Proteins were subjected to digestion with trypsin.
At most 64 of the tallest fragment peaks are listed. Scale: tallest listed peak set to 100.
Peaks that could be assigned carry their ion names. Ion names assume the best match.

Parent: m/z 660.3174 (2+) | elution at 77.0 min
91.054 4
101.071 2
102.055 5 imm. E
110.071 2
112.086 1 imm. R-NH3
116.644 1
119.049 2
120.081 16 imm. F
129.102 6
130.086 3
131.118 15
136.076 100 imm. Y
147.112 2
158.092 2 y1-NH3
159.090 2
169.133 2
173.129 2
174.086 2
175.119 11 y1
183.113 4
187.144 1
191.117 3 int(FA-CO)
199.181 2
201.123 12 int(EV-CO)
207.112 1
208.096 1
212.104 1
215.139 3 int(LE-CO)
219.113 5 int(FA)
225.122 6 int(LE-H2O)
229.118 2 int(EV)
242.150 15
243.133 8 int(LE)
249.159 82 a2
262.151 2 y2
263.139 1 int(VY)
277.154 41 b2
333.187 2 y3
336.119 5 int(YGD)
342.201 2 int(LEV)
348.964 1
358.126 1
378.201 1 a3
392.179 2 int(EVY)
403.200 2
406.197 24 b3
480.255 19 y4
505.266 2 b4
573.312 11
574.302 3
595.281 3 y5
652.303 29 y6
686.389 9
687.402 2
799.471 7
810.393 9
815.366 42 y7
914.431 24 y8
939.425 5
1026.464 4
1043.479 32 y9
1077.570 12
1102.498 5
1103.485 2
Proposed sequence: YLEVYGDFASR
Confidence in the match: 0.99
Modifications: none; Precursor error: +0.7 ppm; Explained intensity: 77%; Bond coverage: 9 of 10; From protein: NADPH-dependent 7-cyano-7-deazaguanine reductase (queF, O25959); Protein's organism: Helicobacter pylori; Neutral mass: 1318.620 Da; Stretches of unproven order: Y1-L2
Another precursor seems to contribute: LQYDIIGINNR, charge 2, m/z 659.86; its peaks: b2 (242.150), y5 (573.312), y6 (686.389), y7 (799.471), y9 (1077.570)